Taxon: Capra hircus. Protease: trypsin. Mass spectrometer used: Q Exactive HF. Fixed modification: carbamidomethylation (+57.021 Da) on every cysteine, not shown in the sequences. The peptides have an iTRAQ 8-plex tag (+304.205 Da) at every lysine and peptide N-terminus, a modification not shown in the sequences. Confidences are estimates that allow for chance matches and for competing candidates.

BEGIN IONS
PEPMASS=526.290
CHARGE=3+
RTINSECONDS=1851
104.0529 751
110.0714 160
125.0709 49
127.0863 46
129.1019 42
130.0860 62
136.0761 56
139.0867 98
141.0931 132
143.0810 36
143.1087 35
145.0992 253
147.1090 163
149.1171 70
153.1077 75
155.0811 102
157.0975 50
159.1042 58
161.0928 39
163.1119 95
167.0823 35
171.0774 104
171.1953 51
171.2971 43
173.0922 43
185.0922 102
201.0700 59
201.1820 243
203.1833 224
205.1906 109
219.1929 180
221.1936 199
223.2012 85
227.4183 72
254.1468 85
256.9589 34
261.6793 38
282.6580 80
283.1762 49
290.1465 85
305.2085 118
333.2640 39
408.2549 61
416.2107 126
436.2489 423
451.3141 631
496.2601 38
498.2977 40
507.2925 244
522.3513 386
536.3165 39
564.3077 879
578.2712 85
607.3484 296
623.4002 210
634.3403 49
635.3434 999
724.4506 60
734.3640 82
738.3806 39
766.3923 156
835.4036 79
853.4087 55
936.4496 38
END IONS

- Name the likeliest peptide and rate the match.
  MAGAMSTTAK
Confidence: confident, 99%

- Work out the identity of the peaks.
  104.0529: Imm-M | 155.0811: int TA-H2O | 173.0922: int TA | 261.6793: y2(2+) | 305.2085: tag ion | 408.2549: a1 | 436.2489: b1 | 451.3141: y1 | 507.2925: b2 | 522.3513: y2 | 536.3165: a3 | 564.3077: b3 | 607.3484: a4 | 623.4002: y3 | 635.3434: b4 | 724.4506: y4 | 766.3923: b5 | 835.4036: b6-H2O | 853.4087: b6 | 936.4496: b7-H2O

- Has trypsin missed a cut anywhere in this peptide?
  There are none.

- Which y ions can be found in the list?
  y1, y2, y3 and y4.